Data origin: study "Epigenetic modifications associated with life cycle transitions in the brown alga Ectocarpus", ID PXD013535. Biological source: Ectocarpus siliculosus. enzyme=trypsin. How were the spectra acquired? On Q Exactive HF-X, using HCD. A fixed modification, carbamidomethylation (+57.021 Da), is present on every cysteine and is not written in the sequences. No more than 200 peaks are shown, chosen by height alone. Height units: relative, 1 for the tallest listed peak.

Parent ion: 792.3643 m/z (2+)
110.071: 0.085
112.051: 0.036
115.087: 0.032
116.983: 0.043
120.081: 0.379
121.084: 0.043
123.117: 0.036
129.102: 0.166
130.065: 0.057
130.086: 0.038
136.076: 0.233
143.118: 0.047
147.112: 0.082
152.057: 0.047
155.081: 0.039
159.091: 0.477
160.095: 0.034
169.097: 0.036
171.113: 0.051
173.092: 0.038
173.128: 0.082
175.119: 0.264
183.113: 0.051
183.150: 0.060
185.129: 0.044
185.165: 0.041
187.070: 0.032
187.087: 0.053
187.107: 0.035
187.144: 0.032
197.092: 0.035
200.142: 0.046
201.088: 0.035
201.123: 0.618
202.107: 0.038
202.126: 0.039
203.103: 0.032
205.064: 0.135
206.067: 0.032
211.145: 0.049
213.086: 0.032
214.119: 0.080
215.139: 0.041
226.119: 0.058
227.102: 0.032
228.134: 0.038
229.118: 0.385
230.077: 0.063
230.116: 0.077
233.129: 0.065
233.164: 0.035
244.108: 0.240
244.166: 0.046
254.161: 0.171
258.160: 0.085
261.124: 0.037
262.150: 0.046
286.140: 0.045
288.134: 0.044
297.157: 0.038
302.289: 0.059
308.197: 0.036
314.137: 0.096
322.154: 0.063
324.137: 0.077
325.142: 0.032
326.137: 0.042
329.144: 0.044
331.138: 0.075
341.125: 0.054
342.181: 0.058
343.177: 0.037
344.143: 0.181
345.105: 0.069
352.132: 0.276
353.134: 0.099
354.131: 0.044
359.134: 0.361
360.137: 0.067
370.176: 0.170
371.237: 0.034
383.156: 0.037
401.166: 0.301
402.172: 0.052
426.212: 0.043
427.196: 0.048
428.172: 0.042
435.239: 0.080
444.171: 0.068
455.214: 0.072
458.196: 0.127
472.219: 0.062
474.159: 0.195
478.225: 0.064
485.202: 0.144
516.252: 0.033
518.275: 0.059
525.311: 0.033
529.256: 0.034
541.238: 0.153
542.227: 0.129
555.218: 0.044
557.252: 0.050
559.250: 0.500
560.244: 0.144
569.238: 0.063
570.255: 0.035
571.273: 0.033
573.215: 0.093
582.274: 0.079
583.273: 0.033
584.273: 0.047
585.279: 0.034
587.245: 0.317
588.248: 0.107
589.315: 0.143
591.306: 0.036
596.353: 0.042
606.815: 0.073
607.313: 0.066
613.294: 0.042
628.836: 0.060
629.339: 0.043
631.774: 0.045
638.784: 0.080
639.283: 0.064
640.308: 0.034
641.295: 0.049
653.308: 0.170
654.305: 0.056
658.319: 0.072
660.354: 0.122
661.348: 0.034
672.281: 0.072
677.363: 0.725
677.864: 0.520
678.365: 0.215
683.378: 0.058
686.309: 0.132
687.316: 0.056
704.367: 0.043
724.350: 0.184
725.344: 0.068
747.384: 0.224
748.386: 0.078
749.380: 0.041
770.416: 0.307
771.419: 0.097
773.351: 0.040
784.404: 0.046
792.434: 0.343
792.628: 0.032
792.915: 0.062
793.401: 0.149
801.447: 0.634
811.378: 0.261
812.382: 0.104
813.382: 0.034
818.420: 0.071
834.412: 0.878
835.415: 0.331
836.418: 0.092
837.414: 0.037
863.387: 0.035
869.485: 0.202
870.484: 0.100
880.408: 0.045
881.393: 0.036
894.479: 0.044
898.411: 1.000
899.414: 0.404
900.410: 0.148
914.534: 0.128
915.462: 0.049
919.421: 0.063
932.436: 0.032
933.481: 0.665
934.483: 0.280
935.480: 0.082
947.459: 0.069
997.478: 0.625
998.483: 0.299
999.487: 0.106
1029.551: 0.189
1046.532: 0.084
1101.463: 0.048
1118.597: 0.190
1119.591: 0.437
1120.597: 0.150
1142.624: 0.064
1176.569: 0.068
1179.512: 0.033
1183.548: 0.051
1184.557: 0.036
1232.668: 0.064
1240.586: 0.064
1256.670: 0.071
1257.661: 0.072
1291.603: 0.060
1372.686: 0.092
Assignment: DLDGWVSSAAM(ox)LM(ox)R
Confidence: near certain, 99%
Modifications: oxidation on M11 and oxidation on M13 | Elemental formula: C66H106N18O23S2 | Theoretical neutral mass: 1582.7120 Da | Mass error: +1.3 ppm | Explained intensity: 46% | Backbone bonds with an ion: 12 of 13 | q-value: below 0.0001 | From protein: Glutaredoxin 2 (Esi_0256_0009, D7FTR2) | Organism: Ectocarpus siliculosus | Neutral mass: 1582.714 Da | Order taken from the database: D1-L2
Assignments:
159.091 → imm(W)
160.095 → imm(W) isotope
175.119 → y1
201.123 → a2
202.126 → a2 isotope
229.118 → b2
286.140 → internal-LDG
322.154 → y2
326.137 → b3-H2O
343.177 → internal-GWV
344.143 → b3
359.134 → internal-DGW
360.137 → internal-DGW isotope
371.237 → y3-CH4SO
383.156 → b4-H2O
401.166 → b4
402.172 → b4 isotope
435.239 → y3
472.219 → internal-LDGW
518.275 → y4-CH4SO
559.250 → a5
569.238 → b5-H2O
582.274 → y4
583.273 → y4 isotope
587.245 → b5
588.248 → b5 isotope
589.315 → y5-CH4SO
653.308 → y5
658.319 → a6
660.354 → y6-CH4SO
686.309 → b6
687.316 → b6 isotope
724.350 → y6
747.384 → y7-CH4SO
748.386 → y7-CH4SO isotope
773.351 → b7
811.378 → y7
812.382 → y7 isotope
813.382 → y7 2nd isotope
834.412 → y8-CH4SO
835.415 → y8-CH4SO isotope
836.418 → y8-CH4SO 2nd isotope
837.414 → y8-CH4SO 3rd isotope
880.408 → y8-H2O
881.393 → y8-NH3
898.411 → y8
899.414 → y8 isotope
900.410 → y8 2nd isotope
933.481 → y9-CH4SO
934.483 → y9-CH4SO isotope
935.480 → y9-CH4SO 2nd isotope
997.478 → y9
998.483 → y9 isotope
999.487 → y9 2nd isotope
1183.548 → y10
1184.557 → y10 isotope
1240.586 → y11
1291.603 → y12-CH4SO